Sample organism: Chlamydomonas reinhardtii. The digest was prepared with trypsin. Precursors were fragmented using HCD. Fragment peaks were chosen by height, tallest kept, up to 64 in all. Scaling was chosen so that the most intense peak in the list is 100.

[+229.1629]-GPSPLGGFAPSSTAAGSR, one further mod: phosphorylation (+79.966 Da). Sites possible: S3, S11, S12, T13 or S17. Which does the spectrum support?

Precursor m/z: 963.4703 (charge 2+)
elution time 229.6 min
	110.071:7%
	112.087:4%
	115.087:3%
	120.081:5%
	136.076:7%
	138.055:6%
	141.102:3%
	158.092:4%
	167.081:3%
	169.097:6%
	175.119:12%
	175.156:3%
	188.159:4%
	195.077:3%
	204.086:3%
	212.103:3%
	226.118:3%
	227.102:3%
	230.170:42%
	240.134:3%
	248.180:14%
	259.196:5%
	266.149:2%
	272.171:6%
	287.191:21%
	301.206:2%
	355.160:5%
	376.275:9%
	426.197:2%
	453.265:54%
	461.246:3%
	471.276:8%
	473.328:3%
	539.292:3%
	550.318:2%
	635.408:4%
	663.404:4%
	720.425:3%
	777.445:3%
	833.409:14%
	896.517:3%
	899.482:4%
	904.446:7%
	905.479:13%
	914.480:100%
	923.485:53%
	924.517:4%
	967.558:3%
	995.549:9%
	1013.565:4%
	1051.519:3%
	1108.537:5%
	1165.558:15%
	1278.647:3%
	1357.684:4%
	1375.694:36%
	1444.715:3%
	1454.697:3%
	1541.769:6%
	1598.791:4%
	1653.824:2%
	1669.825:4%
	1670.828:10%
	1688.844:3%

[+229.1629]-GPS[+79.9663]PLGGFAPSSTAAGSR, modified at S3. A fit to y9 at 833.409, y13 at 1165.558 and y15 at 1375.694 is obtained with S3 and not with S11. Putting the modification on S3 matches y9 at 833.409, y13 at 1165.558 and y15 at 1375.694; putting it on S12 does not. Localization to S3 is in line with y9 at 833.409, y13 at 1165.558 and y15 at 1375.694; localization to T13 is not.

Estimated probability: 99%
Marked peaks: y1 +R (175.119), y5 (461.246), y9 (833.409), y10 +A (904.446), y11 +F (1051.519), y12 +G (1108.537), y13 +G (1165.558), y14 +L (1278.647), y15 +P (1375.694), b1 +[+229.1629]-G (287.191), y1-NH3 (158.092), y15-H2O (1357.684), y16-H3PO4 (1444.715), y17-H3PO4 (1541.769), b3-H3PO4 (453.265), b4-H3PO4 (550.318), b5-H3PO4 (663.404), b6-H3PO4 (720.425), b7-H3PO4 (777.445), b8-H3PO4 (924.517), b9-H3PO4 (995.549), a1 (259.196), precursor-H3PO4^2+ (914.480), AP-CO internal (141.102), AP internal (169.097), Imm-R-NH3 (112.087), Imm-F (120.081), tag ion (230.170)